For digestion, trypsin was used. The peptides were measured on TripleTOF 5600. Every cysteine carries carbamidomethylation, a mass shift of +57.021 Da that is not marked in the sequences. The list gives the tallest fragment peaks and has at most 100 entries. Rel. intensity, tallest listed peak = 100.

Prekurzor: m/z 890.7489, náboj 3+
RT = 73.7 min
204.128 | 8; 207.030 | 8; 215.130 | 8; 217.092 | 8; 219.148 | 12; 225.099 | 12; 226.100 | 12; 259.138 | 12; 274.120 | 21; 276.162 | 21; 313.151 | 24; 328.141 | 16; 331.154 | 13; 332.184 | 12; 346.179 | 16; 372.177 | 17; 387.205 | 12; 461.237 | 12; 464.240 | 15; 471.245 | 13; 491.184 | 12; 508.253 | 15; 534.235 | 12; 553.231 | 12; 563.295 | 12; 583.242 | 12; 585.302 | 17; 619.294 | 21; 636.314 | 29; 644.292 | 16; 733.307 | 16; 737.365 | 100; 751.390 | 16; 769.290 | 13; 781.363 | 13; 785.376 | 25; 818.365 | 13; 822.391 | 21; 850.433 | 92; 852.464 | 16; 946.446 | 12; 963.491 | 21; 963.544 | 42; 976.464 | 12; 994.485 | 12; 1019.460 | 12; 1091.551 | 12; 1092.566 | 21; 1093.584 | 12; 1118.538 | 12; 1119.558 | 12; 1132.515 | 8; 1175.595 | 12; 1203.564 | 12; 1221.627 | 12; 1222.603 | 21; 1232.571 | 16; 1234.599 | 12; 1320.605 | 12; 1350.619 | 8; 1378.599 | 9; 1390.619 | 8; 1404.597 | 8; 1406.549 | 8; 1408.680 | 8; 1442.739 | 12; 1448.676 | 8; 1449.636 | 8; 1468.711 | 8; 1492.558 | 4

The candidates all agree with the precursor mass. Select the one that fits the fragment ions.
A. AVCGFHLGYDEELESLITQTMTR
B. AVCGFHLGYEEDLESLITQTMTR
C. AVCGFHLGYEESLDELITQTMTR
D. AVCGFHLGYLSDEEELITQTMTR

The answer is D, AVCGFHLGYLSDEEELITQTMTR.

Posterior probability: 0.90
Matched peaks:
mz,ion
276.162,y2
508.253,y4
636.314,y5
737.365,y6
850.433,y7
963.544,y8
1092.566,y9
1221.627,y10
785.376,b7
1118.538,b10
1320.605,b12
1449.636,b13
1132.515,b20 2+
259.138,y2-NH3
619.294,y5-NH3
1448.676,y12-NH3
372.177,EEL internal